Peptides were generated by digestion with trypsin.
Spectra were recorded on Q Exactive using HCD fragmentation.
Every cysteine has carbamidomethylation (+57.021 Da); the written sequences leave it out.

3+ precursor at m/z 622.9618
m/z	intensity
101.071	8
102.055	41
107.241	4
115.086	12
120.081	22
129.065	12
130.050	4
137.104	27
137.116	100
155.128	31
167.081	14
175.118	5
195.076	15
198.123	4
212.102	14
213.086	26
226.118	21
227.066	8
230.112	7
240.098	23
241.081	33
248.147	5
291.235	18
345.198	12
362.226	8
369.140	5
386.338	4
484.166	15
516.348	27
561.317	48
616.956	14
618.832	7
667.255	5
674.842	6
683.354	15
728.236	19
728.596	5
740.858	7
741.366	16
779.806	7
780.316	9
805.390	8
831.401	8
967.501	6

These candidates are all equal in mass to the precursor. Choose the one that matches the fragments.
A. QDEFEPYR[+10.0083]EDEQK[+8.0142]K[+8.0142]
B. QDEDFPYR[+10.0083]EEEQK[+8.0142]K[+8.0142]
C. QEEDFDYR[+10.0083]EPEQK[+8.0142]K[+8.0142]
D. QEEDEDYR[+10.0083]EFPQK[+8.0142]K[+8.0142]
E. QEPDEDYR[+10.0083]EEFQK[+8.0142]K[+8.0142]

Candidate D: QEEDEDYR[+10.0083]EFPQK[+8.0142]K[+8.0142]. Matched b and y ions stand at 2 for A, 2 for B, 5 for C, 8 for D and 3 for E.

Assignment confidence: 99%
Fragment ions:
a1	101.071
Imm-E	102.055
Imm-F	120.081
y1-H2O	137.116
y1	155.128
int PQ-CO	198.123
int PQ	226.118
a2	230.112
b2-H2O	240.098
b2-NH3	241.081
y2	291.235
int PQK[+8.0142]	362.226
b3-H2O	369.140
b4-H2O	484.166
y4	516.348
y8++	561.317
prec-H2O+++	616.956
y9++	618.832
b10-H2O++	667.255
y10-NH3++	674.842
y10++	683.354
b6-H2O	728.236
y11++	740.858
b12-NH3++	780.316
y12++	805.390